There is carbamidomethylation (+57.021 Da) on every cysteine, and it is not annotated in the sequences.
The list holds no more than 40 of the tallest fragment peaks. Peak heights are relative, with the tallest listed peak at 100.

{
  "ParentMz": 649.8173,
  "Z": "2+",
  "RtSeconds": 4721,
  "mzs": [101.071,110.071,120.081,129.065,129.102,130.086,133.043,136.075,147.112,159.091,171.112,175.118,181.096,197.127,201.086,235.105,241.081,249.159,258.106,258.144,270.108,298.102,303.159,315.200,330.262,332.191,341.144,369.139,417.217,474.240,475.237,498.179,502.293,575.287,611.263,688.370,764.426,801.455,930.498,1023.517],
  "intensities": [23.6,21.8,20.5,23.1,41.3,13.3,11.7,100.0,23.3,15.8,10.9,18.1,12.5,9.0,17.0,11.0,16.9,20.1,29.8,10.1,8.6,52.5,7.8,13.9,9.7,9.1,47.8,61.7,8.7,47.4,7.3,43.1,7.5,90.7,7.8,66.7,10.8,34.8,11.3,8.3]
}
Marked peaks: {"175.118": "y1", "417.217": "y4", "474.240": "y5", "575.287": "y6", "688.370": "y7", "801.455": "y8", "930.498": "y9", "241.081": "b2", "298.102": "b3", "369.139": "b4", "498.179": "b5", "611.263": "b6", "270.108": "a3", "341.144": "a4", "129.065": "int. GA", "201.086": "int. AE", "258.106": "int. EGA", "101.071": "immonium Q"}
Proposed peptide: [Gln->pyro-Glu]-QEGAELLTGGNAR (very high)
Chemical formula: C53H87N17O21; Theoretical neutral mass: 1297.6262 Da; Intensity explained: 61%; Cleavages seen: 9 of 12; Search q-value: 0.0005; Precursor neutral mass: 1297.620 Da

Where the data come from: enzyme=trypsin. Recorded with HCD fragmentation (instrument: Q Exactive).